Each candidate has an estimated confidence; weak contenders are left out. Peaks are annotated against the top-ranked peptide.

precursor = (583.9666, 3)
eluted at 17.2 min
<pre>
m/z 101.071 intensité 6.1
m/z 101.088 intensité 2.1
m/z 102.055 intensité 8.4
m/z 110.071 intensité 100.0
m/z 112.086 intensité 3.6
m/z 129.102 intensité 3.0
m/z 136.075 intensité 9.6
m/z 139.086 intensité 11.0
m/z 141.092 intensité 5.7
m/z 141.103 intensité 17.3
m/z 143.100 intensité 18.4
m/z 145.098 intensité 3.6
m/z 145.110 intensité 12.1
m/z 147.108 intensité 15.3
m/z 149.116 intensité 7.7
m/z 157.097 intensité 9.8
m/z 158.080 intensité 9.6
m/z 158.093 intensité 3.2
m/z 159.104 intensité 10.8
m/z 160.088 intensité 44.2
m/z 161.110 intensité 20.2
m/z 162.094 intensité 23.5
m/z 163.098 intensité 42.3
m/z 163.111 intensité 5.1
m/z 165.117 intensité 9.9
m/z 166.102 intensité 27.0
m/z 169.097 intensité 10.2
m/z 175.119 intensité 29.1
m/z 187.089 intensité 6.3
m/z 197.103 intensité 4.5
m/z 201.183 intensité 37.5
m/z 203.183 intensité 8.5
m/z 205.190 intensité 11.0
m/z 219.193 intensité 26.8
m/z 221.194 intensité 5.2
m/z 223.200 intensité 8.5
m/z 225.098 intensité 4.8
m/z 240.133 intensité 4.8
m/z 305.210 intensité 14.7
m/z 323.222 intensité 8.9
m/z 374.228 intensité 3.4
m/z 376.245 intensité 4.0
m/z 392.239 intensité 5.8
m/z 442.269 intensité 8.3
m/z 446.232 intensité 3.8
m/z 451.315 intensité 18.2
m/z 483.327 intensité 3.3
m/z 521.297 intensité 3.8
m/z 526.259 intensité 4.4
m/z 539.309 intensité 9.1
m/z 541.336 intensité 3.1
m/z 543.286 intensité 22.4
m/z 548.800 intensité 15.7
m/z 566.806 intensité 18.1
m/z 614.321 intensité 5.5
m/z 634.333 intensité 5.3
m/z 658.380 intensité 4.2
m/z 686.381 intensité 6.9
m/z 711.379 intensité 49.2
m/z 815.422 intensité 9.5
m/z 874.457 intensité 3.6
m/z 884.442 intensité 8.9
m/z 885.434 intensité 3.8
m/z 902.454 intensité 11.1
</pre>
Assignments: y1 +R (175.119), y4 +AAE (446.232), y5 +P (543.286), y6 +A (614.321), y7 +P (711.379), b1 +(itraq8)-S (392.239), b2 +F (539.309), b3 +F (686.381), b4 +E (815.422), b5 +S (902.454), y1-17 (158.093), y5-17 (526.259), b2-18 (521.297), b5-18 (884.442), a3 (658.380), a5 (874.457), internal APA (240.133), immonium E (102.055), immonium H (110.071), immonium R-17 (112.086), intact tag (305.210)
Best match: (itraq8)-SFFESHPAPAAER
Confidence: 0.99
Mods: an iTRAQ 8-plex tag on the N-terminus
Molecular formula: C72[13C]7H116N21[15N]O23
Calculated mass: 1748.8789 Da
Intensity explained: 37%
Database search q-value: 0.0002
From protein: Aminopeptidase (A0A3Q1G8D2)
Residues: 886-898
Species: Acanthochromis polyacanthus
Observed mass: 1748.878 Da
Residues the ladder does not order: A10-E12

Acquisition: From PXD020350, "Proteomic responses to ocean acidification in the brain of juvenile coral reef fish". organism=Acanthochromis polyacanthus. Proteolysis was carried out with trypsin. Acquisition was done on Q Exactive HF.